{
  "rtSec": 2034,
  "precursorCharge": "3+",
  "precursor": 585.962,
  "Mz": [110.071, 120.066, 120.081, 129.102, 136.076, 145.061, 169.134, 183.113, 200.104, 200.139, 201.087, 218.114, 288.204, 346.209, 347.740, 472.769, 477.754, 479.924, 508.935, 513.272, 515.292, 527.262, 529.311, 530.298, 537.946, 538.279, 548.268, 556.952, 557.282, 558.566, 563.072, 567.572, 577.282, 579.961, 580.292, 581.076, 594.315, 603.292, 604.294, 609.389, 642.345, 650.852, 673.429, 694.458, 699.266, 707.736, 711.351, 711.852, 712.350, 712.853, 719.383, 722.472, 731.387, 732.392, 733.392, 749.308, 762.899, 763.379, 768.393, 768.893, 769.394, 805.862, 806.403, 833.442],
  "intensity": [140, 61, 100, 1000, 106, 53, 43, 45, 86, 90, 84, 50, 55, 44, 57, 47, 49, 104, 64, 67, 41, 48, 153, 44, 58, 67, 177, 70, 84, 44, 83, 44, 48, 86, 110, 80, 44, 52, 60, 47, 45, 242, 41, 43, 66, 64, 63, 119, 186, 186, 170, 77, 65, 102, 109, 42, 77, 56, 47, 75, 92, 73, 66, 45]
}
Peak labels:
m/z 288.204: y2
m/z 472.769: y8++
m/z 529.311: y9++
m/z 650.852: y11++
m/z 719.383: y12++
m/z 762.899: y13++
m/z 508.935: y13+++
m/z 537.946: y14+++
m/z 556.952: y15+++
m/z 145.061: b2
m/z 699.266: b7
m/z 642.345: y11-NH3++
m/z 579.961: precursor-H2O+++
m/z 580.292: precursor-NH3+++
m/z 110.071: Imm-H
m/z 538.279: y14+++ isotope
m/z 557.282: y15+++ isotope
Candidates: {"SGSSHQDLSQRVADRL": "90%"}
Modifications: none
Calculated mass: 1754.8660 Da
Intensity explained: 27%
Backbone bonds with an ion: 8 of 15
Protein match: Ribose-phosphate pyrophosphokinase 2 (PRPS2, P11908)
Location: 8-23
Measured neutral mass: 1754.864 Da
Residues the ladder does not order: Q6-D7, S9-D14, R15-L16

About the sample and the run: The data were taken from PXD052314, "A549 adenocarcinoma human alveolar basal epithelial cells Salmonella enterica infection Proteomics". Organisms in this study: Escherichia coli and Homo sapiens. Experimental condition: strain: A549; material: cells. The peptides were analyzed without enzymatic digestion. Run on Orbitrap Exploris 480, fragmented with HCD.